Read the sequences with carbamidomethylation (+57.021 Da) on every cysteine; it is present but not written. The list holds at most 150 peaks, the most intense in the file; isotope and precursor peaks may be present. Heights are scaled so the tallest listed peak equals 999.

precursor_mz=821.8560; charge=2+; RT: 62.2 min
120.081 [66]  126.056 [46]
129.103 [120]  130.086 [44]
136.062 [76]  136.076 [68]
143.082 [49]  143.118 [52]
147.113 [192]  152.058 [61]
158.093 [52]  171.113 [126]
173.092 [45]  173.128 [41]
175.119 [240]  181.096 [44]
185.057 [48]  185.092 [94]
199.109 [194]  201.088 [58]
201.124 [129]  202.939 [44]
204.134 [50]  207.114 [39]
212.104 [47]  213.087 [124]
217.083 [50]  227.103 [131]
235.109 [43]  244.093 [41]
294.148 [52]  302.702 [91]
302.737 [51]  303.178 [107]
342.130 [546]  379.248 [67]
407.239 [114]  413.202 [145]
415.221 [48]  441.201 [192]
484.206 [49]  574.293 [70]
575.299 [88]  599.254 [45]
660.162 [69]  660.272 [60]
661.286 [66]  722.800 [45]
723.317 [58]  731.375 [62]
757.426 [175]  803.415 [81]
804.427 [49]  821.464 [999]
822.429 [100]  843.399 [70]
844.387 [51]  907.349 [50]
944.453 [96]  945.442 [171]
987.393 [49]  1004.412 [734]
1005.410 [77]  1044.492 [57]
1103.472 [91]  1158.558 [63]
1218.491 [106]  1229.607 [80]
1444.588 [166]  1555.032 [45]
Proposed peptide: PTPEDVPMDENDAGR - 99%
Modifications: none; Elemental formula: C66H103N19O28S; Calculated mass: 1641.6941 Da; Precursor error: +2.1 ppm; Intensity explained: 35%; Bond coverage: 8 of 14; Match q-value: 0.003; Organism: Caenorhabditis elegans
Fragment annotation: 175.119 -> y1 +R; 303.178 -> y3 +AG; 661.286 -> y6 +END; 907.349 -> y8 +MD; 1004.412 -> y9 +P; 1103.472 -> y10 +V; 1218.491 -> y11 +D; 1444.588 -> y13 +PE; 722.800 -> y13^2; 199.109 -> b2 +PT; 158.093 -> y1-NH3; 987.393 -> y9-NH3; 181.096 -> b2-H2O; 171.113 -> a2; 244.093 -> int. DAG; 342.130 -> int. PED; 1005.410 -> y9 isotope

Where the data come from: The study covers Caenorhabditis elegans and Homo sapiens. The peptides come from proteins digested with trypsin. Run on Q Exactive HF, fragmented with HCD.